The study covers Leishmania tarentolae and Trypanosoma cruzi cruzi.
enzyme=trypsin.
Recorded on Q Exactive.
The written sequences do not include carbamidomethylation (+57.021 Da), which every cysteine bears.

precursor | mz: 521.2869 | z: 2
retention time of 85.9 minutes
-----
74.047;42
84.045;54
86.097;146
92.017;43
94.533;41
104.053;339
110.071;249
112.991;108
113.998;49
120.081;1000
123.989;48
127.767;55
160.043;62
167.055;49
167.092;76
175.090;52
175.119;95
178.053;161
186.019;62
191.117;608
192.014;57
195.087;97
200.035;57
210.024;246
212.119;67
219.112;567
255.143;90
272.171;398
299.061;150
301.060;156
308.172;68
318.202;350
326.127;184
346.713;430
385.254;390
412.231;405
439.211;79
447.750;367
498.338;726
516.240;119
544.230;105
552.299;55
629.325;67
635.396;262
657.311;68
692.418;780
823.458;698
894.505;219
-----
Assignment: FAMGHILPR
Probability: 99%
Runners-up: -
PTMs: none
Elemental formula: C48H76N14O10S
Intensity explained: 83%
Observed mass: 1040.559 Da
Peak labels: 175.119 = y1 +R; 272.171 = y2 +P; 385.254 = y3 +L; 498.338 = y4 +I; 635.396 = y5 +H; 318.202 = y5(2+); 692.418 = y6 +G; 346.713 = y6(2+); 823.458 = y7 +M; 412.231 = y7(2+); 447.750 = y8(2+) +A; 219.112 = b2 +FA; 544.230 = b5 +MGH; 657.311 = b6 +I; 255.143 = y2-NH3; 191.117 = a2; 516.240 = a5; 629.325 = a6; 167.092 = GH-CO internal; 195.087 = GH internal; 308.172 = GHI internal; 326.127 = MGH internal; 439.211 = MGHI internal; 86.097 = immonium L/I; 104.053 = immonium M; 110.071 = immonium H; 120.081 = immonium F